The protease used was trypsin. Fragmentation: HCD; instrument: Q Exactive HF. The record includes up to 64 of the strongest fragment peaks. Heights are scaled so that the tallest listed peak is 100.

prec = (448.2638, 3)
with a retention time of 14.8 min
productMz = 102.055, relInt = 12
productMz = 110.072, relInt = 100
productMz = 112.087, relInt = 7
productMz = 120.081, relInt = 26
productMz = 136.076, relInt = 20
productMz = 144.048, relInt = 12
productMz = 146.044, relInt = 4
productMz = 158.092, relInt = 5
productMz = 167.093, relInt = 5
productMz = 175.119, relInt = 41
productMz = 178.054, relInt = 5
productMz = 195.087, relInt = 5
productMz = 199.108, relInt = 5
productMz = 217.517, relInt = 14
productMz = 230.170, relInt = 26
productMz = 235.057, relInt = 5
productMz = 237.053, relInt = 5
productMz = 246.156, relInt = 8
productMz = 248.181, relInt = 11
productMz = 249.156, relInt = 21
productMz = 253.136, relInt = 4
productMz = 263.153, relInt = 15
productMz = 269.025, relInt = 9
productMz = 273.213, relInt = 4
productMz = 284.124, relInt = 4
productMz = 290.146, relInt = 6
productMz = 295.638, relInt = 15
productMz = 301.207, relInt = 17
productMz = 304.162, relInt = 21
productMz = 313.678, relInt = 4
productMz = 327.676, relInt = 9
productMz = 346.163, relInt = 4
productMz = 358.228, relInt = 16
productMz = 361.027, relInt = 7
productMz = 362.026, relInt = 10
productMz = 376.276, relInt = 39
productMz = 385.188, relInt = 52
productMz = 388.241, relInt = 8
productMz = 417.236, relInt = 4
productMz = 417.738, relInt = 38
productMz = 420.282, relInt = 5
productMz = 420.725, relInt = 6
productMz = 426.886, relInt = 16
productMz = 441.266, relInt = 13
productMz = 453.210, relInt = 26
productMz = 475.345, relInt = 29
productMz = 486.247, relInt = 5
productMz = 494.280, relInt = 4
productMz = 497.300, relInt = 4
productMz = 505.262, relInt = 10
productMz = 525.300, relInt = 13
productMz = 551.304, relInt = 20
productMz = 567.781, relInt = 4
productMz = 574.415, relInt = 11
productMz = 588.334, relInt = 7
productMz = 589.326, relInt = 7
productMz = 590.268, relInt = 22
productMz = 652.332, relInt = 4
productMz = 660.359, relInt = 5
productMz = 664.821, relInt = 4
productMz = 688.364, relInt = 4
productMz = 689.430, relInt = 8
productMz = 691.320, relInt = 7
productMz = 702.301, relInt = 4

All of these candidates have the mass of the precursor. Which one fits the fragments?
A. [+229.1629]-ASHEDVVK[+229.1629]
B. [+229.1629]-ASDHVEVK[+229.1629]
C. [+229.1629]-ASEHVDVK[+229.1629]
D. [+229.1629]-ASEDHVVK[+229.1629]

A
Matching b and y ions: 9 for A, 4 for B, 6 for C and 6 for D.

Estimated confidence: 99%
Fragment annotation: 376.28 is y1, 475.35 is y2, 574.42 is y3, 301.21 is b1, 388.24 is b2, 525.30 is b3, 263.15 is b3++, 327.68 is b4++, 385.19 is b5++, 273.21 is a1, 497.30 is a3, 102.06 is imm. E, 110.07 is imm. H, 230.17 is tag ion